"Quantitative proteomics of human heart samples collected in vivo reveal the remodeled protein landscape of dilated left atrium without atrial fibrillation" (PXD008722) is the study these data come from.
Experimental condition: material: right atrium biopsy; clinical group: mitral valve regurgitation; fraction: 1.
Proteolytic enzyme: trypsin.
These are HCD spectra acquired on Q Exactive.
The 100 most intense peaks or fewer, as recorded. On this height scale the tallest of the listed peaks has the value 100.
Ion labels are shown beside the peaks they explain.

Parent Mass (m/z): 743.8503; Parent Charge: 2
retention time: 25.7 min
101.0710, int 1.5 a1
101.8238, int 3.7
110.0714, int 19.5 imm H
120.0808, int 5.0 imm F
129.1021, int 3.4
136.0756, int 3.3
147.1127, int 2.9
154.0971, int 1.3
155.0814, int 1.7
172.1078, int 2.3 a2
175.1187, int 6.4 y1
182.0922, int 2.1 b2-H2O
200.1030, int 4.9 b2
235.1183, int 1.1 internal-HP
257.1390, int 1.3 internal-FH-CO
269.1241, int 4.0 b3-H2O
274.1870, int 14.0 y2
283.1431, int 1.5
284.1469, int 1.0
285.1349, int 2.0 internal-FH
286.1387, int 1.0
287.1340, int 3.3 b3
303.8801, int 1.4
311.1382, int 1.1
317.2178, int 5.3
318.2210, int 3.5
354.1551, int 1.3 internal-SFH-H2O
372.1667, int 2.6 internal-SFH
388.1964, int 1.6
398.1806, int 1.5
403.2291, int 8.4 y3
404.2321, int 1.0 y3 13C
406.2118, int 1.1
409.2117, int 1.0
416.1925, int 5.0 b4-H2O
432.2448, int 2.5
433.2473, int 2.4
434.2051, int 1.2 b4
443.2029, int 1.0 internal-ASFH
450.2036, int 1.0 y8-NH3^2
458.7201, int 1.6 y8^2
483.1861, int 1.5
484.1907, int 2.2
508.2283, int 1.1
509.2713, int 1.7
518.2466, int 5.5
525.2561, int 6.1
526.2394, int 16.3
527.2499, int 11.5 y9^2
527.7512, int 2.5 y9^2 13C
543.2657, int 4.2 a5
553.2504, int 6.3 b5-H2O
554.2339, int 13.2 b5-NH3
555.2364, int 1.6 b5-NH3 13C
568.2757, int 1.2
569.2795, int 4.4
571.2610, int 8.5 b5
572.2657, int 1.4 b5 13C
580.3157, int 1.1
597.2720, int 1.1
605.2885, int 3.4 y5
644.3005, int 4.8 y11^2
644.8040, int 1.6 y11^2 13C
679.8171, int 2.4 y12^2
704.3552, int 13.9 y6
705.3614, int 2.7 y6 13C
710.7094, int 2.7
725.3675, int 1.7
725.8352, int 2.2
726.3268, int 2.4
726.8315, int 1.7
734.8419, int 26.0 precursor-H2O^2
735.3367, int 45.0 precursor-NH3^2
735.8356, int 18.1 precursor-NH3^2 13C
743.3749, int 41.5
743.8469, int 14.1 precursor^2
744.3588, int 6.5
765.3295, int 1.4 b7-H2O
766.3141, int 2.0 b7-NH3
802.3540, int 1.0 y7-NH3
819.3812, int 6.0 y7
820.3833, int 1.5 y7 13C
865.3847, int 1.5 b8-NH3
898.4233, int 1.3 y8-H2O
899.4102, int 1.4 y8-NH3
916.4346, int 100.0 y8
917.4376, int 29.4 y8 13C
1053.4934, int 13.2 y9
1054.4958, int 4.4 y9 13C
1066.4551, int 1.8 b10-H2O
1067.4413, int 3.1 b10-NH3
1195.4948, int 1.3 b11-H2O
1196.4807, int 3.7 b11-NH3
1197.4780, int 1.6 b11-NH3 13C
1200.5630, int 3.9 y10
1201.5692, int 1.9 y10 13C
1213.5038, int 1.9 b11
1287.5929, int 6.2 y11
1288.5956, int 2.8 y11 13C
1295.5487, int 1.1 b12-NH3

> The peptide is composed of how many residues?
Its length is 13 residues.

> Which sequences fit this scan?
QASFHPDVSDEVR
Reliability: very strong, 99%

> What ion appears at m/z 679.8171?
The identity of the m/z 679.8171 peak is y12^2: the last 12 residues (ASFHPDVSDEVR), charge 2+.

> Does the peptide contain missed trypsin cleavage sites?
Zero missed sites.